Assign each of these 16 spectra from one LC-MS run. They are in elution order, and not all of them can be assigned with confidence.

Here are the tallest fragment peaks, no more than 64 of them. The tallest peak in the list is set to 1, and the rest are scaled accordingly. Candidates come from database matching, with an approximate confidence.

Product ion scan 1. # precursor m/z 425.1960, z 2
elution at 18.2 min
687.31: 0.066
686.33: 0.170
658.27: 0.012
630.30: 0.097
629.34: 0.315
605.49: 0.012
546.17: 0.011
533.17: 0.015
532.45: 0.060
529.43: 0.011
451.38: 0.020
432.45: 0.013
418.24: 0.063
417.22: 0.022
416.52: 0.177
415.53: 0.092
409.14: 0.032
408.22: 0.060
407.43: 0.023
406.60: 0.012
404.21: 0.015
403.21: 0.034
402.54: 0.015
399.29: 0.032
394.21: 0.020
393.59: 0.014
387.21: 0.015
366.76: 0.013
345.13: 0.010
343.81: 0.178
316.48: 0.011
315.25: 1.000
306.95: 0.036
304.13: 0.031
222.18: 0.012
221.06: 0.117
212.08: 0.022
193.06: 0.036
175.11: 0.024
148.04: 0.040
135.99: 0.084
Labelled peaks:
175.11,y1
193.06,a2
221.06,b2
304.13,y2
315.25,y5^2
343.81,y6^2
416.52,parent-H2O^2
418.24,y3
629.34,y5
630.30,y5 isotope
686.33,y6
687.31,y6 isotope
Best hit: YGPNNER [0.98]
Monoisotopic mass: 848.3777 Da
Explained intensity: 75%

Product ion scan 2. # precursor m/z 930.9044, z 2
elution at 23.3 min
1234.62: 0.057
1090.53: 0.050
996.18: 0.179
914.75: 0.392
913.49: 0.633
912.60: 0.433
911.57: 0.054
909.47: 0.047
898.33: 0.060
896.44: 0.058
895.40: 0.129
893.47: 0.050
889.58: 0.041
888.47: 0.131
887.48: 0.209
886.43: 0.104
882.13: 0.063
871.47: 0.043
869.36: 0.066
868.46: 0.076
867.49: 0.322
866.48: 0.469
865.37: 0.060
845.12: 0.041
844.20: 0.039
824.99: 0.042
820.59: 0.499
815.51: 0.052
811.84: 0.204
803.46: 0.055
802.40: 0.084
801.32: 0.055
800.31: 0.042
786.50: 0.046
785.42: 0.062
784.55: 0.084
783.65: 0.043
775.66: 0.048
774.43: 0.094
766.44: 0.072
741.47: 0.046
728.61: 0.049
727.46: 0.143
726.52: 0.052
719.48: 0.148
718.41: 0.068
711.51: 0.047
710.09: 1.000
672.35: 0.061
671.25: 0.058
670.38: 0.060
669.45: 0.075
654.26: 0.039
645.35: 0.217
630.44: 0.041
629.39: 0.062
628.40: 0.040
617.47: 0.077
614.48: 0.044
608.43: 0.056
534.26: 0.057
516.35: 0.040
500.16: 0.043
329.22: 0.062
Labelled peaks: no ion series assigned
Best hit: unassigned

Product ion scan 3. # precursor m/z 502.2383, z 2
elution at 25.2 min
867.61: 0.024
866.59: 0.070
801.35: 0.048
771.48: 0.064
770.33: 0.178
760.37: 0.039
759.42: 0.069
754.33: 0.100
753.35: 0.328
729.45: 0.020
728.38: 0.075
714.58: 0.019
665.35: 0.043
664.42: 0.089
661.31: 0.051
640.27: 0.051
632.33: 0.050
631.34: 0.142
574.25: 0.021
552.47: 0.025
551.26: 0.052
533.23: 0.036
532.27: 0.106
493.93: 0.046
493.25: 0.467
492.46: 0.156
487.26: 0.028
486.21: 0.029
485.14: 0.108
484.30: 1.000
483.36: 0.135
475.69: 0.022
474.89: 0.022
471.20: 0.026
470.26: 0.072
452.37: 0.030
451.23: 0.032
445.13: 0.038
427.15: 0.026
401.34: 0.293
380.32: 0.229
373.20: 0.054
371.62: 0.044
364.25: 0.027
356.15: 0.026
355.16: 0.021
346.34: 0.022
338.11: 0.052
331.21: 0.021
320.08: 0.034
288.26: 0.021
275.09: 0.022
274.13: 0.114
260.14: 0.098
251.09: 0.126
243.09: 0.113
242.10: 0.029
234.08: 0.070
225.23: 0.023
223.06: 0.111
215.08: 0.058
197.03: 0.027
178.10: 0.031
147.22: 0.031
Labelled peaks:
147.22,y1
223.06,a2
234.08,y2
251.09,b2
331.21,y3-H2O
346.34,b3-H2O
364.25,b3
493.25,parent-H2O^2
640.27,y5
753.35,y6
754.33,y6 isotope
770.33,b6
771.48,b6 isotope
Best hit: HIIMC[Carbamidomethyl]DSK [0.75]

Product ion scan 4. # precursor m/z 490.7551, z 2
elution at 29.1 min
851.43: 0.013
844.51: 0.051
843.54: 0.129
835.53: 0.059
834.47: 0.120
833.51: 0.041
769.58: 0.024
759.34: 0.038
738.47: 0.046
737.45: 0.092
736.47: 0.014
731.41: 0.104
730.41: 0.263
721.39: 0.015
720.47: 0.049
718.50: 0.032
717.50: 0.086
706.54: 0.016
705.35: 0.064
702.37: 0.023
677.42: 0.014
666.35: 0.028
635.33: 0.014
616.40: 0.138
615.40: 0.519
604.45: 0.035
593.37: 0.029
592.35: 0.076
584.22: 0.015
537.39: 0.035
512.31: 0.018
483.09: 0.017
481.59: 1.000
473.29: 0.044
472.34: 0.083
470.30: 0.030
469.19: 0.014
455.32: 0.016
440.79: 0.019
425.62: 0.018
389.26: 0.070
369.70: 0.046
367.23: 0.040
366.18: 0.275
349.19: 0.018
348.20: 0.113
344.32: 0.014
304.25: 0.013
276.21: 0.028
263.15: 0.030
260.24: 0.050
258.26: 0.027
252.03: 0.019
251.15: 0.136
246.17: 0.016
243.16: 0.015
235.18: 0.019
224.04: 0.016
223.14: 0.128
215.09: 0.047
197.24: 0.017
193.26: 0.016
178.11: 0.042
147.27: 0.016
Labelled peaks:
223.14,a2
251.15,b2
258.26,y2-H2O
276.21,y2
348.20,b3-H2O
366.18,b3
367.23,b3 isotope
389.26,y3
481.59,parent-H2O^2
592.35,b5
593.37,b5 isotope
615.40,y5
616.40,y5 isotope
705.35,b6
706.54,b6 isotope
730.41,y6
731.41,y6 isotope
834.47,b7
835.53,b7 isotope
843.54,y7
844.51,y7 isotope
Best hit: HIDPEIEK [0.90]
Monoisotopic mass: 979.4975 Da
Explained intensity: 73%

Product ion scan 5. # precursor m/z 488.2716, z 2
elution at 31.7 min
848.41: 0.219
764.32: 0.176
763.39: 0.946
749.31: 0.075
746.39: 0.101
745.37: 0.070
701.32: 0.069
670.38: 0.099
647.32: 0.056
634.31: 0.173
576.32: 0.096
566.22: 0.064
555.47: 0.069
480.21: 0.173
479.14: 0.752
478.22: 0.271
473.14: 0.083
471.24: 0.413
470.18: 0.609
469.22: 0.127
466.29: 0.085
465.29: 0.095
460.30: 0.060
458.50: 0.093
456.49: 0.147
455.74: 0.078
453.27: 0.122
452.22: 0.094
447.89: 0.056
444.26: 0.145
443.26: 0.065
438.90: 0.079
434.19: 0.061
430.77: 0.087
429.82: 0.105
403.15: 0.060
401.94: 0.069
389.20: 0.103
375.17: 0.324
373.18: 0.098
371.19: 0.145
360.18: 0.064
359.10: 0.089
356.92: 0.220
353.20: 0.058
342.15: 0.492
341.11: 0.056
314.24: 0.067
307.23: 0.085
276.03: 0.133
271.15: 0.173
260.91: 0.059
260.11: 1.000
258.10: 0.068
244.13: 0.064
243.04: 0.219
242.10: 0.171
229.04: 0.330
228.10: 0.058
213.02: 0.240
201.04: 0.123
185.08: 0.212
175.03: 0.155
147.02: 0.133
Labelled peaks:
147.02,y1
185.08,a2
213.02,b2
276.03,y2
314.24,a3
342.15,b3
434.19,y4
438.90,y8^2
443.26,b4
479.14,parent-H2O^2
634.31,y6
745.37,y7-H2O
763.39,y7
764.32,y7 isotope
Best hit: VIETVTGEK [0.95]
Monoisotopic mass: 974.5284 Da
Explained intensity: 32%

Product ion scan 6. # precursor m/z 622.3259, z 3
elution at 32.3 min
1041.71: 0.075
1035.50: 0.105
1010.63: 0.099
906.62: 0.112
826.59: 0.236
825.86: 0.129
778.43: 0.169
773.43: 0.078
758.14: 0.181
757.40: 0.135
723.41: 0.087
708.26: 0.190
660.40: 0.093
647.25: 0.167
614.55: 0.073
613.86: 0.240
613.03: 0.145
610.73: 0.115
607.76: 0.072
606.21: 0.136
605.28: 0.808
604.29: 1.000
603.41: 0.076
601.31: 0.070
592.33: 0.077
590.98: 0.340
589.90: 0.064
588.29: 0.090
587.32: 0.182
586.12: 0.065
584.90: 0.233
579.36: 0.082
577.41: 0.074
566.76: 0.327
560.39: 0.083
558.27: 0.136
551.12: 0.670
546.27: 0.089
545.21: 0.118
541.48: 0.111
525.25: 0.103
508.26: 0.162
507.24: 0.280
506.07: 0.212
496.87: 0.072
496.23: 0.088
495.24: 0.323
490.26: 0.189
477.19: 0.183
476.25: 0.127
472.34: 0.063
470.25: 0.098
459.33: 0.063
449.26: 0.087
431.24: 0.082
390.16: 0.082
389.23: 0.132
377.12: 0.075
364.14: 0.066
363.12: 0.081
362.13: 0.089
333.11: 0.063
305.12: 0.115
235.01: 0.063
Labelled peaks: no ion series assigned
Best hit: none found

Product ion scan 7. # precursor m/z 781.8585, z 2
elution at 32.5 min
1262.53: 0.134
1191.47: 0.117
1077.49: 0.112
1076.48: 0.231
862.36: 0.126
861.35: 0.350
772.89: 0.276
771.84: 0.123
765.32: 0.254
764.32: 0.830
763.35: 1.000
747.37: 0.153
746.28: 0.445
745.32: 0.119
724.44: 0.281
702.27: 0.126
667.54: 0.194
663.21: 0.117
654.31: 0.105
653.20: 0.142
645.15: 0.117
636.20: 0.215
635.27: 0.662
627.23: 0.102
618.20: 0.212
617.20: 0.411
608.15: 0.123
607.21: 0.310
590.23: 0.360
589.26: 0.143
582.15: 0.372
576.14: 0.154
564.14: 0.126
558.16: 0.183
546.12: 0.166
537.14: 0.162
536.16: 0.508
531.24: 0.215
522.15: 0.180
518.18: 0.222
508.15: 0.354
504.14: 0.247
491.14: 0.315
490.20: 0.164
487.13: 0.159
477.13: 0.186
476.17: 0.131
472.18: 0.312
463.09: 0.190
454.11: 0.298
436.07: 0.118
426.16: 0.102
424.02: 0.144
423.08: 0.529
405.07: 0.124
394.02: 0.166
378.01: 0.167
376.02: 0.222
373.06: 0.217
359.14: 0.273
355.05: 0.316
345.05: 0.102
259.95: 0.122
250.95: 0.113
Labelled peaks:
345.05,y3-H2O
355.05,b4-NH3
487.13,b5
531.24,y4-H2O
663.21,y5
702.27,b8
724.44,y14^2
772.89,parent-H2O^2
861.35,y7
862.36,y7 isotope
1076.48,y10
1077.49,y10 isotope
1191.47,y11
1262.53,y12
Best hit: DGKADGSAPTNWESK [0.95]
Monoisotopic mass: 1561.7009 Da
Explained intensity: 17%

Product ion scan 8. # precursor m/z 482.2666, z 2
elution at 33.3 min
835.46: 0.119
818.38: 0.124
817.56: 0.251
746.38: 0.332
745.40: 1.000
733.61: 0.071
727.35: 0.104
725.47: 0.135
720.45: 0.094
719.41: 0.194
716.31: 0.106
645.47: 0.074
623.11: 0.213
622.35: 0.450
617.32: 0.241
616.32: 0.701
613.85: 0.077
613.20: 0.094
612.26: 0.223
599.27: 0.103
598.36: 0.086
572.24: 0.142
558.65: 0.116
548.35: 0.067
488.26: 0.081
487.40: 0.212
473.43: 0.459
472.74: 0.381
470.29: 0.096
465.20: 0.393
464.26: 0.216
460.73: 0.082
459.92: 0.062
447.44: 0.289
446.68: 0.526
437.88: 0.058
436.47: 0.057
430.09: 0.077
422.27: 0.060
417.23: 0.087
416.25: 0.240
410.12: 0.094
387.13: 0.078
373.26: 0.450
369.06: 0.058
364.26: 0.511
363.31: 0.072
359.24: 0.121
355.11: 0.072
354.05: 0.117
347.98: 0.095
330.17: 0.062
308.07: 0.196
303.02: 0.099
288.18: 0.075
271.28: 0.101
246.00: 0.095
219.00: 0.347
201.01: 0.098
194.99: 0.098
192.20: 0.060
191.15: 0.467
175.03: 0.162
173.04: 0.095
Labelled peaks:
191.15,a2
201.01,b2-H2O
219.00,b2
303.02,y2
330.17,b3-H2O
347.98,b3
373.26,y6^2
416.25,y3
417.23,y3 isotope
437.88,y7-H2O^2
446.68,y7^2
470.29,y4-NH3
473.43,parent-H2O^2
487.40,y4
488.26,y4 isotope
548.35,b5
598.36,y5-H2O
599.27,y5-NH3
616.32,y5
617.32,y5 isotope
727.35,y6-H2O
745.40,y6
746.38,y6 isotope
817.56,b7
818.38,b7 isotope
Best hit: AFEEALRK [0.99]
Monoisotopic mass: 962.5185 Da
Explained intensity: 53%

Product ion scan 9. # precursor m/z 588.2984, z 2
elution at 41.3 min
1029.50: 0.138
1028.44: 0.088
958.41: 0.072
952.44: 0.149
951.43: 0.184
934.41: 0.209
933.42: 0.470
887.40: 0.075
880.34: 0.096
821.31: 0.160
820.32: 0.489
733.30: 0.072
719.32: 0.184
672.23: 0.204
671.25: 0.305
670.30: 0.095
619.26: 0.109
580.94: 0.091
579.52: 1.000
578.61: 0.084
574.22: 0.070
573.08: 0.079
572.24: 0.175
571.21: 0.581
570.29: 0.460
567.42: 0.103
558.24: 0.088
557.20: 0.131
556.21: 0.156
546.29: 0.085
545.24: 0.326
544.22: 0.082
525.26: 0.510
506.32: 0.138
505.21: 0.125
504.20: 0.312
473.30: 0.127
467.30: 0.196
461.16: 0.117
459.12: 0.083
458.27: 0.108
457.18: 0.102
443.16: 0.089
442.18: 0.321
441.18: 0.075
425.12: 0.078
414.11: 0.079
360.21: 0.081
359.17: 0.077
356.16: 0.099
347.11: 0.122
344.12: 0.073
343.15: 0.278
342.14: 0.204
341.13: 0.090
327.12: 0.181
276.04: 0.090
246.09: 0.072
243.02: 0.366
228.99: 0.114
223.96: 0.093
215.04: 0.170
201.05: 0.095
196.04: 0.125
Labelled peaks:
215.04,a2
243.02,b2
276.04,y2
347.11,y3
356.16,b3
360.21,y6^2
457.18,b4
461.16,y4
467.30,y8^2
579.52,parent-H2O^2
719.32,y6
820.32,y7
821.31,y7 isotope
933.42,y8
934.41,y8 isotope
Best hit: LEITEENATR [0.85]
Monoisotopic mass: 1174.5830 Da
Explained intensity: 34%

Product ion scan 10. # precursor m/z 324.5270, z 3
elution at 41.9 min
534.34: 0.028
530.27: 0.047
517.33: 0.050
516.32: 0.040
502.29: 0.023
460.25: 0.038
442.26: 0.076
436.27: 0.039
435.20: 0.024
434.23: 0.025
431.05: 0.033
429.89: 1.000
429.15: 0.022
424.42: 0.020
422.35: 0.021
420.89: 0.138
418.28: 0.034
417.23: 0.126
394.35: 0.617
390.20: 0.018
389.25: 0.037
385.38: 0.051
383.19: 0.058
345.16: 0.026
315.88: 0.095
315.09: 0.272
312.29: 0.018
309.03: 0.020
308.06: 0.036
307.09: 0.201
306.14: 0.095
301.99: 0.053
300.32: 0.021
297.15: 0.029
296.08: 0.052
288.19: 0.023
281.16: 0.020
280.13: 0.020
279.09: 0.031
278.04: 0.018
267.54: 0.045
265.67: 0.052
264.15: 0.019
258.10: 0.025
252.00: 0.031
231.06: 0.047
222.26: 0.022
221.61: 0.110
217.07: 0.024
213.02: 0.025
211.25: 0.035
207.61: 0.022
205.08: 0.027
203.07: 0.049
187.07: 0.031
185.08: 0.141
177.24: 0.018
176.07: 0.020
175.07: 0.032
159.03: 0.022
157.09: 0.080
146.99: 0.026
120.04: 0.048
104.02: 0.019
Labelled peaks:
146.99,y1
157.09,a2
185.08,b2
221.61,b4^2
307.09,b6^2
394.35,y7^2
417.23,y4
418.28,y4 isotope
530.27,y5
Best hit: ALEQLGRGK [0.45]

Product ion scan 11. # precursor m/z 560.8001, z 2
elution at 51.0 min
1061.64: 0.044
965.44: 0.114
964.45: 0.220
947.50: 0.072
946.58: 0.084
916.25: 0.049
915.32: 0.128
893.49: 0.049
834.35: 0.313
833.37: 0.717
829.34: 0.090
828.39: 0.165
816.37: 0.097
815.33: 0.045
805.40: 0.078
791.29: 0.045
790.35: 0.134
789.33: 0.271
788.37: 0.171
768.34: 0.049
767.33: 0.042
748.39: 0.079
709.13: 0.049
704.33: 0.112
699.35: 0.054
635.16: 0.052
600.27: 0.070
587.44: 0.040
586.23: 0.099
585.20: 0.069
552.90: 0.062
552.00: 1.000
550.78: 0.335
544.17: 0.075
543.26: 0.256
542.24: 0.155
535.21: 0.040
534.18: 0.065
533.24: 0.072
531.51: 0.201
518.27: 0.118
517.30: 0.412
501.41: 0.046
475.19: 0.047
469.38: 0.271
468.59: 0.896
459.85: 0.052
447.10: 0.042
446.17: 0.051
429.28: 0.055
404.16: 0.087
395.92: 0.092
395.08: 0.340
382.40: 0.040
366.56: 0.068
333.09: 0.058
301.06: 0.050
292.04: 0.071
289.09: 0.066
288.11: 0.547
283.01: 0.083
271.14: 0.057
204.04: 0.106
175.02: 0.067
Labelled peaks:
175.02,y1
271.14,y2-NH3
288.11,y2
552.00,parent-H2O^2
704.33,y6 or b6
805.40,a7
815.33,b7-H2O
816.37,b7-NH3
833.37,b7
834.35,b7 isotope
946.58,b8
964.45,y8
965.44,y8 isotope
Best hit: RPYMGVELR [0.50]

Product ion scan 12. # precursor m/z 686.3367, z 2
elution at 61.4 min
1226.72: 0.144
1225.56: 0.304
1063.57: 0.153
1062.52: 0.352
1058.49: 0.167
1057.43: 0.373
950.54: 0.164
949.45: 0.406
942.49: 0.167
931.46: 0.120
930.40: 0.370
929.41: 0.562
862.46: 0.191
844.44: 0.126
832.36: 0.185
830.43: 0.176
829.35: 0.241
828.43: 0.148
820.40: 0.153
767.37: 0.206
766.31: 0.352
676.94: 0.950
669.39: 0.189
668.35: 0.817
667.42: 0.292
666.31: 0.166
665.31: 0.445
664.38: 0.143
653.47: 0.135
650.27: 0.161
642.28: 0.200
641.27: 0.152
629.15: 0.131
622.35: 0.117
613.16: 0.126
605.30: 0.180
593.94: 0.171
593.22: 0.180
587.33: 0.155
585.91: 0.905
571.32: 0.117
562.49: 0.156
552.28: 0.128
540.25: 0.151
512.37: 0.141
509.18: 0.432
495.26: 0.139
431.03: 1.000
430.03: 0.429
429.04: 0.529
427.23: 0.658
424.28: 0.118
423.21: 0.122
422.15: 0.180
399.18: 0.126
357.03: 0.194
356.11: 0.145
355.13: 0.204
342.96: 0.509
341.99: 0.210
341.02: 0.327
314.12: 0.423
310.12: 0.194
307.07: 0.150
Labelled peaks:
307.07,y2
314.12,b3
422.15,y3
509.18,y4
585.91,y10^2
587.33,b5-H2O
605.30,b5
642.28,y11^2
665.31,y6
666.31,y6 isotope
676.94,parent-H2O^2
766.31,y7
767.37,y7 isotope
844.44,b8-H2O
862.46,b8
929.41,y8
930.40,y8 isotope
949.45,b9
950.54,b9 isotope
1057.43,y9
1058.49,y9 isotope
Best hit: SIIQYTGVSDC[Carbamidomethyl]K with an M+1 precursor [0.90]
Monoisotopic mass: 1369.6548 Da
Explained intensity: 41%

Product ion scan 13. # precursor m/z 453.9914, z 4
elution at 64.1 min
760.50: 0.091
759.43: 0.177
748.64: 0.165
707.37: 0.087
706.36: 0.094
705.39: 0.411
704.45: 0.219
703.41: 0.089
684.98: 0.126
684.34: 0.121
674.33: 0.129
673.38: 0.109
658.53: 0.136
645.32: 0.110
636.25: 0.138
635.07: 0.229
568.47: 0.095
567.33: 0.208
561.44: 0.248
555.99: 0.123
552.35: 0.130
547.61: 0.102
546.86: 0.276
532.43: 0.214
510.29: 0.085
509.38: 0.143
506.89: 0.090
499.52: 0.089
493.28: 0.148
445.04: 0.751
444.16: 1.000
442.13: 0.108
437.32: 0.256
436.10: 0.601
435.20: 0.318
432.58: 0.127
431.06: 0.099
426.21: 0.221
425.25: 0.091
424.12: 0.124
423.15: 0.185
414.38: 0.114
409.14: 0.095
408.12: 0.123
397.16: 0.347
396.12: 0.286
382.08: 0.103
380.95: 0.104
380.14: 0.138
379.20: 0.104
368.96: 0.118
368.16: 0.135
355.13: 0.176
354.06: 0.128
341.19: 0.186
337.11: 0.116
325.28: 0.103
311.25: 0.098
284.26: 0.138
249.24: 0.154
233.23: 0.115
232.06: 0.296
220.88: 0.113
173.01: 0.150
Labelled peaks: no ion series assigned
Best hit: none found

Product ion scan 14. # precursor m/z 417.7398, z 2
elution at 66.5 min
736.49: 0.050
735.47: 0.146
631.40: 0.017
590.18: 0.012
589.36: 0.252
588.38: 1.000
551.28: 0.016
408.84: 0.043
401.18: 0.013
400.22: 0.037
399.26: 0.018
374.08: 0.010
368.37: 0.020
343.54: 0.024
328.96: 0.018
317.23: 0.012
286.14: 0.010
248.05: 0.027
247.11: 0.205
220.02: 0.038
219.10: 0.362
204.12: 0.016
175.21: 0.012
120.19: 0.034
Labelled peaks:
120.19,imm(F)
204.12,y2
219.10,a2
247.11,b2
286.14,b3-H2O
317.23,y3
408.84,parent-H2O^2
588.38,y6
589.36,y6 isotope
631.40,b6
735.47,y7
736.49,y7 isotope
Best hit: VFGDVLGK [0.80]

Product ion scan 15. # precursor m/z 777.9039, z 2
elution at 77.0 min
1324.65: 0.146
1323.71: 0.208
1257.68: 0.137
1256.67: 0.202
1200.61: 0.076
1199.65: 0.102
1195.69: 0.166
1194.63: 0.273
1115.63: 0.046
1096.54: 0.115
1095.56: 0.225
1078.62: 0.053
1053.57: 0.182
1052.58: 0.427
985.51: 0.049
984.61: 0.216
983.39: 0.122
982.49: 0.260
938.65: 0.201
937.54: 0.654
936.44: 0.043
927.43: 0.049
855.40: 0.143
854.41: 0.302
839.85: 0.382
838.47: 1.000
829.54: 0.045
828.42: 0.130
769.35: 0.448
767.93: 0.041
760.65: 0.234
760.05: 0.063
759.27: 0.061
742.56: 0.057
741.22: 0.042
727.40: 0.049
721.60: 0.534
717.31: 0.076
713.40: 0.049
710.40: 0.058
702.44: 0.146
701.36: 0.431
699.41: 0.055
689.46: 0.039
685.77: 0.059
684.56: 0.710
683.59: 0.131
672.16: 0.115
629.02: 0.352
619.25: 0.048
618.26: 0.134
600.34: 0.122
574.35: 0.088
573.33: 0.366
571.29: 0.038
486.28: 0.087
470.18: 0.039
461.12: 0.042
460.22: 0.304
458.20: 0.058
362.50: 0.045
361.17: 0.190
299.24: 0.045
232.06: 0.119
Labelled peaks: no ion series assigned
Best hit: none found

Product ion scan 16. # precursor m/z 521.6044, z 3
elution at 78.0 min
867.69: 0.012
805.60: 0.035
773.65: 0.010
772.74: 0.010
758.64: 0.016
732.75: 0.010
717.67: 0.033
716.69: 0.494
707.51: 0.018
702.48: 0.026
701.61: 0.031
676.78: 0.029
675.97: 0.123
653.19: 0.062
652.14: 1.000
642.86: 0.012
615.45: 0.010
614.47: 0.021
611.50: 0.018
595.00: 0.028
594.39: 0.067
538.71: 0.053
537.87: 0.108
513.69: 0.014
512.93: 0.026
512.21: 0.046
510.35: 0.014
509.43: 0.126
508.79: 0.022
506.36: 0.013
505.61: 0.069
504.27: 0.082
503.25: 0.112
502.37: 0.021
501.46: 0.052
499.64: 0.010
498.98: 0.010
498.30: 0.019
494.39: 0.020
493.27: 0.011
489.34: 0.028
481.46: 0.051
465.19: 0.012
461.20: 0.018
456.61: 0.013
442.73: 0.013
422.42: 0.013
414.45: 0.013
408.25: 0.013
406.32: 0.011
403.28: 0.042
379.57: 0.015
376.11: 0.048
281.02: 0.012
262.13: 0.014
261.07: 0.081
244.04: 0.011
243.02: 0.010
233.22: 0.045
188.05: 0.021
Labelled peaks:
233.22,a2
261.07,b2
376.11,b3
403.28,y6^2
481.46,y7^2
489.34,b4
537.87,y8^2
594.39,y9^2
652.14,y10^2
716.69,y11^2
805.60,y6
Best hit: MEDLLRPIYQER [0.95]
Monoisotopic mass: 1561.7923 Da
Explained intensity: 59%

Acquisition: The origin of the sample is Thermaerobacillus caldiproteolyticus. Sample details: strain: 1A02591; material: culture supernatant (secretome); medium: casein medium (0.3% casein, 0.2% yeast extract, artificial seawater, pH 7.5); time: 12 h growth at 55°C; extract: TCA/acetone precipitated proteins, trypsin digest; genome: JAEILW000000000. The digest was prepared with trypsin. The mass spectrometer used was LTQ Orbitrap Elite, with CID as the fragmentation method. Low-resolution MS/MS; allow 0.5 m/z on fragment masses.